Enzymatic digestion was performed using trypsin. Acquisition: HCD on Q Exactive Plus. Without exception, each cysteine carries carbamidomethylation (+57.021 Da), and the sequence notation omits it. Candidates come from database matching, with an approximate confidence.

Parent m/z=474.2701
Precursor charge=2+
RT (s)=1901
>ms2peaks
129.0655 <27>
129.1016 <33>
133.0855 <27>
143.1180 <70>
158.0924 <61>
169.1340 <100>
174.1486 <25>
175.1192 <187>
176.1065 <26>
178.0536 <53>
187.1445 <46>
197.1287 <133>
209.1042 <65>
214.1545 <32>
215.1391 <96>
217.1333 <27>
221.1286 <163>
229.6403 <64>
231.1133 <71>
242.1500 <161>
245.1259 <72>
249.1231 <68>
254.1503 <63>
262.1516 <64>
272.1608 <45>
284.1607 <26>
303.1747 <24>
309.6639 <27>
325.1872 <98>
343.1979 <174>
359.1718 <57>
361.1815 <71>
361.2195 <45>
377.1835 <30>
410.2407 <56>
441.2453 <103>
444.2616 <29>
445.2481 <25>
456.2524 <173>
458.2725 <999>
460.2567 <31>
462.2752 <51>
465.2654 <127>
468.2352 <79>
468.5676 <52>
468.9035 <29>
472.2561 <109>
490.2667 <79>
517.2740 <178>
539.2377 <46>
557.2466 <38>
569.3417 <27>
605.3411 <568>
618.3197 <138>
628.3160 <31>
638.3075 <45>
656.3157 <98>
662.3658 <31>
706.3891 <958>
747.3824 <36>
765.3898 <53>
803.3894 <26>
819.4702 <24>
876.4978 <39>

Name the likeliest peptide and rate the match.
1. AGITFPVSR 0.99

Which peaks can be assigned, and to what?
* 129.07 = b2
* 158.09 = y1-NH3
* 169.13 = int PV-CO
* 175.12 = y1
* 187.14 = int IT-CO
* 197.13 = int PV
* 214.15 = a3
* 215.14 = int IT
* 221.13 = y4-NH3++
* 229.64 = y4++
* 231.11 = int TF-H2O
* 242.15 = b3
* 245.13 = y2-NH3
* 249.12 = int TF
* 254.15 = int GIT-H2O
* 262.15 = y2
* 272.16 = int GIT
* 284.16 = int PVS
* 303.17 = y5++
* 325.19 = b4-H2O
* 343.20 = b4
* 361.22 = y3
* 410.24 = y7++
* 441.25 = y4-NH3
* 445.25 = int TFPV
* 458.27 = y4
* 462.28 = a5
* 465.27 = parent-H2O++
* 472.26 = b5-H2O
* 490.27 = b5
* 605.34 = y5
* 706.39 = y6
* 819.47 = y7
* 876.50 = y8